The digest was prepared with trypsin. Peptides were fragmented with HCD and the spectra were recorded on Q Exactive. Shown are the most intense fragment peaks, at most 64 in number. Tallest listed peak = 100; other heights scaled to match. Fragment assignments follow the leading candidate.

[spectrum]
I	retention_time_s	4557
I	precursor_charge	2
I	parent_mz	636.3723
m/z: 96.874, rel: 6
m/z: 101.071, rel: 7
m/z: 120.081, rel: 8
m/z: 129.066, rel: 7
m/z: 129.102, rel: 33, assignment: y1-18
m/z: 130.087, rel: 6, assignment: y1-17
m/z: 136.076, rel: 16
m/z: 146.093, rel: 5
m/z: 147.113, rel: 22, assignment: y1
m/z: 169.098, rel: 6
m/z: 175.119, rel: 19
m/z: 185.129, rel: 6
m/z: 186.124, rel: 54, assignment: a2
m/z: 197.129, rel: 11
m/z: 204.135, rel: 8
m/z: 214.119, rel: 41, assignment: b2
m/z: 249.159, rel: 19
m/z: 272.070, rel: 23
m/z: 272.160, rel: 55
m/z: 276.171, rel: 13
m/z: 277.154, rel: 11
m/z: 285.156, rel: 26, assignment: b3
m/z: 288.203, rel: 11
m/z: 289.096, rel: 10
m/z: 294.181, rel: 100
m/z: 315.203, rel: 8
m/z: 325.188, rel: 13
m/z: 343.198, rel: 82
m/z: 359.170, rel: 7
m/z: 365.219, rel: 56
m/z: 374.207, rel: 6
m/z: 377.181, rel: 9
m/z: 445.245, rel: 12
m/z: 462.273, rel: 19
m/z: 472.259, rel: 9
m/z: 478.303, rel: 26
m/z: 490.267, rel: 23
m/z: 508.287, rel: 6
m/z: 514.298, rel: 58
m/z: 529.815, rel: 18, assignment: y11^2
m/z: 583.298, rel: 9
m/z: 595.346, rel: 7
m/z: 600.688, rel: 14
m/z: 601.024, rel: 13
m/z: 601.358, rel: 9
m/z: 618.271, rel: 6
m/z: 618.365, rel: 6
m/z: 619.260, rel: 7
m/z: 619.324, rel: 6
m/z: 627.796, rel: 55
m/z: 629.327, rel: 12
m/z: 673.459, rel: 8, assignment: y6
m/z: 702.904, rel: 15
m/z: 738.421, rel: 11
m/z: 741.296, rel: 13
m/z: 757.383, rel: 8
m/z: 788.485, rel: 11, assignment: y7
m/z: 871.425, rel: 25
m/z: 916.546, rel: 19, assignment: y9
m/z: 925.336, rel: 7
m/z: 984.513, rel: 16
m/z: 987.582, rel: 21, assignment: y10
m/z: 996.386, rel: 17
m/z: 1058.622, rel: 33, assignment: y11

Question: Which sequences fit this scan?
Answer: NVAAGAN[+0.9840]AITLKK (confidence 0.98)

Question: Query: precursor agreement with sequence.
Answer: Error +4.4 ppm vs. calculated m/z 636.3695.